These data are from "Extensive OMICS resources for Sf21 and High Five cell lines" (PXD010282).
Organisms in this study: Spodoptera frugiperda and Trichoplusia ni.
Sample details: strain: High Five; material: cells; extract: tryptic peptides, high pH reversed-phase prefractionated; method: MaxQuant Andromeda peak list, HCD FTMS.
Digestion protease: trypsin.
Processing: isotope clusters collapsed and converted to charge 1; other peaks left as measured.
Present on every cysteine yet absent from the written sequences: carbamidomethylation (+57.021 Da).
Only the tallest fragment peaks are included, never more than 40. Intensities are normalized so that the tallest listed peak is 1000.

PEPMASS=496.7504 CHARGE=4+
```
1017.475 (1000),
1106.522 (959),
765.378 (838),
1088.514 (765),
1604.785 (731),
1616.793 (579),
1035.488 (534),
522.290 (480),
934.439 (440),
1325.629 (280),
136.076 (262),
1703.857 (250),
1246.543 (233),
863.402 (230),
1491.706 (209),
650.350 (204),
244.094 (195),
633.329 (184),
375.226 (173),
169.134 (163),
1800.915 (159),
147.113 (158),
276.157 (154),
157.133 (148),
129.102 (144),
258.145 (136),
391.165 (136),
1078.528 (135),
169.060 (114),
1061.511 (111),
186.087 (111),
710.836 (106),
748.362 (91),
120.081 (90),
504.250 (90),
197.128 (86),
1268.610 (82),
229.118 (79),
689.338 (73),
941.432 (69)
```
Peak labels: 147.113 y1 +K | 276.157 y2 +E | 375.226 y3 +V | 522.290 y4 +F | 650.350 y5 +Q | 765.378 y6 +D | 863.402 b7 | 934.439 b8 +A | 1035.488 b9 +T | 1106.522 b10 +A | 129.102 y1-H2O | 258.145 y2-H2O | 633.329 y5-NH3 | 120.081 b2-H2O^2+ | 1017.475 b9-H2O | 1088.514 b10-H2O | 1078.528 a10 | 229.118 ID internal | 244.094 DQ internal | 391.165 DQF internal | 504.250 IDQF internal
Leading candidate: KQQHPEDATAIDQFVEK
Reliability: 0.99
Molecular formula: C86H134N24O30
Calculated mass: 1982.9698 Da
Share of listed intensity explained: 65%
Backbone bonds with an ion: 10 of 16
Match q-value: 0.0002
Protein: Zinc finger protein ZPR1-like (LOC113507437, A0A7E5WYZ7)
Position in protein: 139-155
Species: Trichoplusia ni